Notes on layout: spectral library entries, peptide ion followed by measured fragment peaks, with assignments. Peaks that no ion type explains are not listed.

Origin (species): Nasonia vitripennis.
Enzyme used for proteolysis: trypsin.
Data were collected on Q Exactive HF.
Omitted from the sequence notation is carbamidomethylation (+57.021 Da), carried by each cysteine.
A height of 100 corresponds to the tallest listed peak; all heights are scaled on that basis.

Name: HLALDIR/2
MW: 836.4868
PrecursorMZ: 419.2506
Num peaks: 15
86.10 43 imm. L/I
110.07 85 imm. H
158.09 3 y1-17
175.12 27 y1
185.13 3 internal LA
223.15 48 a2
251.15 46 b2
271.18 4 y2-17
288.20 100 y2
304.18 5 b3-18
322.19 5 b3
516.31 1 y4
550.30 14 b5
587.35 24 y5
700.44 8 y6
Est. probability: 99%

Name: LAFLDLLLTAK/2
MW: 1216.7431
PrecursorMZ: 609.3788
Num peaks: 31
86.10 100 imm. L/I
120.08 70 imm. F
129.10 14 y1-18
130.09 4 y1-17
147.11 12 y1
157.13 40 a2
185.13 39 b2
187.14 3 internal LT-28
191.12 4 internal AF-28
199.18 7 internal LL-28
200.14 4 y2-18
201.12 6 y2-17
215.14 5 internal LT
218.15 5 y2
219.11 4 internal AF
227.18 6 internal LL
229.12 4 internal LD
233.16 22 internal FL-28
261.16 7 internal FL
319.20 13 y3
332.20 14 b3
342.20 8 internal LDL
432.28 11 y4
455.28 3 internal LDLL
545.36 8 y5
658.45 12 y6
673.39 2 b6
773.47 51 y7
886.56 23 y8
1033.63 21 y9
1104.67 8 y10
Est. probability: 99%

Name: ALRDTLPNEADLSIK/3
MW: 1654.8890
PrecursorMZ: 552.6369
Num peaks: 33
129.10 11 y1-18
130.09 9 y1-17
147.11 15 y1
157.13 10 a2
184.11 4 internal PN-28
185.13 5 b2
201.12 9 internal LS
212.10 26 internal PN
229.12 4 internal DL
260.20 8 y2
279.15 4 b5(2+)
341.15 11 internal PNE
341.23 4 b3
347.23 14 y3
456.25 4 b4
460.31 18 y4
485.25 14 y9-17(2+)
493.76 35 y9(2+)
529.31 8 a5
539.29 5 b5-18
557.30 46 b5
575.34 20 y5
642.39 43 a6
646.38 27 y6
652.37 5 b6-18
670.39 100 b6
757.40 5 y7-18
775.42 24 y7
872.43 8 y8-17
881.48 10 b8
889.46 32 y8
969.49 13 y9-17
986.51 21 y9
Est. probability: 99%

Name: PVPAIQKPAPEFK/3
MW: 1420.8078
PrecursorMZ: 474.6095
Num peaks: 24
101.07 3 imm. Q
120.08 28 imm. F
129.10 52 y1-18
130.09 12 y1-17
141.10 14 internal PA-28
147.11 22 y1
169.10 40 internal PA
169.13 100 a2
197.13 32 b2
242.15 9 internal IQ
257.16 7 internal QK
282.18 17 internal PAI
294.18 27 b3
410.24 10 internal PAIQ
520.27 23 y4
538.33 8 internal PAIQK
564.82 4 b11(2+)
604.84 7 y11-17(2+)
613.35 37 y11(2+)
688.36 41 y6
816.46 12 y7
927.48 4 y8-17
944.51 8 y8
1057.60 4 y9
Est. probability: 98%

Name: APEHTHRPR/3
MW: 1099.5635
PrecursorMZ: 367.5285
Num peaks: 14
102.06 3 imm. E
110.07 17 imm. H
141.10 22 a2
169.10 6 b2
175.12 12 y1
272.17 6 y2
333.69 14 y5(2+)
343.85 100 y8(3+)
393.22 11 y6-18(2+)
393.71 8 y6-17(2+)
402.22 65 y6(2+)
457.74 19 y7-18(2+)
466.75 75 y7(2+)
515.27 72 y8(2+)
Est. probability: 99%